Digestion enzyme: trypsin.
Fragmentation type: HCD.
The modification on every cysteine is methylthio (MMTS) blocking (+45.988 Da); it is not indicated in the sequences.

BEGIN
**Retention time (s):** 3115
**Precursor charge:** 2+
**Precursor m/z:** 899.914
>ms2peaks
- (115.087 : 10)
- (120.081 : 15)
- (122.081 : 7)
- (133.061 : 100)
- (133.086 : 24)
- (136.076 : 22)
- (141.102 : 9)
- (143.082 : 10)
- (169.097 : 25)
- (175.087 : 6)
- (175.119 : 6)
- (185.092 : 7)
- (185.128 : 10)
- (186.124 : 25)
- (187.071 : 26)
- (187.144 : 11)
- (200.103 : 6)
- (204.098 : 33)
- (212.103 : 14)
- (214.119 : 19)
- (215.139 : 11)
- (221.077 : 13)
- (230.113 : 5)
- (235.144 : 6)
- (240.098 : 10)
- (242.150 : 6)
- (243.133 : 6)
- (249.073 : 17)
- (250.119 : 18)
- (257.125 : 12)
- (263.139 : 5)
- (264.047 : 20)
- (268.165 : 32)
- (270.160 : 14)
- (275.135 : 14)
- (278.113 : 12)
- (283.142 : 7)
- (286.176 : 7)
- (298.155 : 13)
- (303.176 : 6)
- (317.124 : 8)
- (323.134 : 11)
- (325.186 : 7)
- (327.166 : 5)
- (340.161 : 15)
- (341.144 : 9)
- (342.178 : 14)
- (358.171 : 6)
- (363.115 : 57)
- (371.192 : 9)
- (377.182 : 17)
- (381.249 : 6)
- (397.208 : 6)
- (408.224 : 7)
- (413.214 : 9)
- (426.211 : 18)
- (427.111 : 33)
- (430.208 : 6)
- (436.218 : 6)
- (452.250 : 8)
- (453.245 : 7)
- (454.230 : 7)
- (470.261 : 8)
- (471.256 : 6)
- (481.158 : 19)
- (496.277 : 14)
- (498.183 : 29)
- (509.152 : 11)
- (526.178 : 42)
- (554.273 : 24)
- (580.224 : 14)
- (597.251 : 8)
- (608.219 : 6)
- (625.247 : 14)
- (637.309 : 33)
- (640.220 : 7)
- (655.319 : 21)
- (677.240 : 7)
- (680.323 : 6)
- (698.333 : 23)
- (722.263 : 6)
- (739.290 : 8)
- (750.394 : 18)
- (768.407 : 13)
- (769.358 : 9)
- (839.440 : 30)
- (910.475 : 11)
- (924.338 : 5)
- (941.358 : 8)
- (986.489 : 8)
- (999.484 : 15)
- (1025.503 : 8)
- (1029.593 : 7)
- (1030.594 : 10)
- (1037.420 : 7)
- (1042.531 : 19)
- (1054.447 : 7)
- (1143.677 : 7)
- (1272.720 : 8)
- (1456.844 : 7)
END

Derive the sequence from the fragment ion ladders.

The precursor has m/z 899.914 and charge 2+, which gives a neutral mass of 1797.813 Da.

Stepping through the y ions from the C-terminus, beginning from water plus a proton (19.018):
y1 133.061: +114.043 = N
y2 204.098: +71.037 = A
y3 275.135: +71.037 = A
Subtracting the last y ion from MH+: 1523.69 = residues not identified by this step

b ladder, read from the N-terminal end, beginning with a proton (1.007):
b2 249.073: +248.066 = a gap (could be C(+45.99) + V, or M(+15.99) + T, in either order)
b3 363.115: +114.042 = N
b4 526.178: +163.063 = Y
b5 625.247: +99.069 = V
b6 739.290: +114.043 = N
b? 941.358: +202.068 = a gap (could be A + M, or D + S, in either order)
b? 1054.447: +113.089 = L/I

The complement of y 275.135 lies 470.25 from b 1054.447: residues not identified by this step

Combined: <gap 248.066>NYVN<gap 202.068>L<gap 470.25>AAN. These steps give only the mass of each gap. L stands for leucine or isoleucine, which have the same mass.

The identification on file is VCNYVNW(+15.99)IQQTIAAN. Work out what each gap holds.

- VC(+45.99): calculated 248.065, observed 248.066
- W(+15.99): calculated 202.074, observed 202.068
- QQTI: calculated 470.249, observed 470.25
Its calculated mass is 1797.818 Da, and the precursor gives 1797.813.

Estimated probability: 90%
Explained peaks:
133.061,y_1
136.076,immonium Y
187.071,y_2-NH3
204.098,y_2
221.077,a_2
249.073,b_2
257.125,y_3-H2O
268.165,TIA-H2O internal
275.135,y_3
286.176,TIA internal
340.161,QQT-H2O internal
358.171,QQT internal
363.115,b_3
371.192,y_4-NH3
377.182,NYV internal
427.111,CNY internal
430.208,NW(+15.99)I internal
471.256,y_5-H2O
498.183,a_4
509.152,b_4-NH3
526.178,b_4
597.251,a_5
608.219,b_5-NH3
625.247,b_5
722.263,b_6-NH3
739.290,b_6
924.338,b_7-NH3
941.358,b_7
1037.420,b_8-NH3
1042.531,y_9-H2O
1054.447,b_8